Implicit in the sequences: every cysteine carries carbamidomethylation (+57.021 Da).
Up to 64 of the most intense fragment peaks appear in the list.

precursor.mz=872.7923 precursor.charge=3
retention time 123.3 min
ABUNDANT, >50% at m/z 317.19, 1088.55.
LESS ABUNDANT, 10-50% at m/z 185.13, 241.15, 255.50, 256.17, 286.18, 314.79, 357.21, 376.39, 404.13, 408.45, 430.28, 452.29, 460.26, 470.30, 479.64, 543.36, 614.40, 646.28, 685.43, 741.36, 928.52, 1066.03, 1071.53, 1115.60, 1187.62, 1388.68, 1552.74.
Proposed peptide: LAALTPGFTGADISNVCNEAALIAAR [0.90]
PTMs: only the fixed ones
Mass error: +6.6 ppm
Intensity explained: 71%
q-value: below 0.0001
From protein: Mitochondrial inner membrane m-AAA protease component AFG3L1 (Afg3l1, Q920A7)
Location: 501-526
Observed mass: 2615.355 Da
Order taken from the database: L1-A2, L4-T5, P6-I13, S14-N15, N18-E19, A24-R26
What each peak is: 317.19 (y3) | 430.28 (y4) | 543.36 (y5) | 614.40 (y6) | 685.43 (y7) | 928.52 (y9) | 1088.55 (y10) | 1187.62 (y11) | 1388.68 (y13) | 185.13 (b2) | 256.17 (b3) | 470.30 (b5) | 1071.53 (y10-NH3) | 452.29 (b5-H2O) | 286.18 (internal-ALT) | 357.21 (internal-AALT)

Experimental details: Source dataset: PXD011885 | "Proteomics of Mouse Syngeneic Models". Organism(s): Mus musculus. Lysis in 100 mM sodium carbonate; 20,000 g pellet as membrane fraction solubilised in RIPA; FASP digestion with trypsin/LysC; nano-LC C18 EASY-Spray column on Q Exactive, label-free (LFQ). Experimental condition: strain: F9; tumor type: teratocarcinoma; extract: membrane-enriched fraction. The proteins underwent trypsin digestion. Peptides were fragmented with HCD and the spectra were recorded on Q Exactive.